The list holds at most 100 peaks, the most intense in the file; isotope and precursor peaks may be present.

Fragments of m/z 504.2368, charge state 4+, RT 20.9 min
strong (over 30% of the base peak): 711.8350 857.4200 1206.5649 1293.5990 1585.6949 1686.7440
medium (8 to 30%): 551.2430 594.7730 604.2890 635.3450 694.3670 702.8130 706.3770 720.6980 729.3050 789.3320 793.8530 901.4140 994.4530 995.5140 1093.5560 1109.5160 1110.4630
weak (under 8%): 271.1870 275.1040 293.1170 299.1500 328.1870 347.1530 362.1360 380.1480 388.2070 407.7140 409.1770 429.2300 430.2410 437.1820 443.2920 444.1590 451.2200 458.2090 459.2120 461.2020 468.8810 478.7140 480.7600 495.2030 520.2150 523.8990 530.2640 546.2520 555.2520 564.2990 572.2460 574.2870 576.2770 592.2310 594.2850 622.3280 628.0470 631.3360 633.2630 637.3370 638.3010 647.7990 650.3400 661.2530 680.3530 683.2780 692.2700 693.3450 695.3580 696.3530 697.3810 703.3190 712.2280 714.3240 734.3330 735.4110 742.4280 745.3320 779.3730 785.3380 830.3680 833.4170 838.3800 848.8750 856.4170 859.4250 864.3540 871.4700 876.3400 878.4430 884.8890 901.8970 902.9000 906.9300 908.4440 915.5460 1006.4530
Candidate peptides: {"LVDTYESPDHYFEKDR": "75%"}
Measured neutral mass: 2012.918 Da
Marked peaks:
* 275.10 = YE-H2O internal
* 293.12 = YE internal
* 328.19 = b3
* 362.14 = DTY-H2O internal
* 380.15 = DTY internal
* 429.23 = b4
* 437.18 = SPDH internal
* 530.26 = y4-NH3
* 546.25 = y8-H2O++
* 555.25 = y8++
* 574.29 = b5-H2O
* 594.77 = y9-H2O++
* 638.30 = y10-H2O++
* 694.37 = y5
* 702.81 = y11-H2O++
* 703.32 = y11-H2O++ 13C
* 711.84 = y11++
* 734.33 = b12++
* 857.42 = y6
* 1109.52 = y8
* 1206.56 = y9
* 1293.60 = y10
* 1585.69 = y12
* 1686.74 = y13

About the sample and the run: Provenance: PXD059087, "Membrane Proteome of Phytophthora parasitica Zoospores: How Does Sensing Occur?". Taxon: Phytophthora nicotianae. Conditions of this sample: material: zoospore flagella membrane fraction; time: zoospore stage; medium: V8 liquid medium, then 2% water agar for 7 days, zoospores released in water; extract: membrane-enriched (Mem-PER), SDS-PAGE gel band in-gel tryptic digest. The peptides result from digestion with trypsin. Which instrument? timsTOF Pro.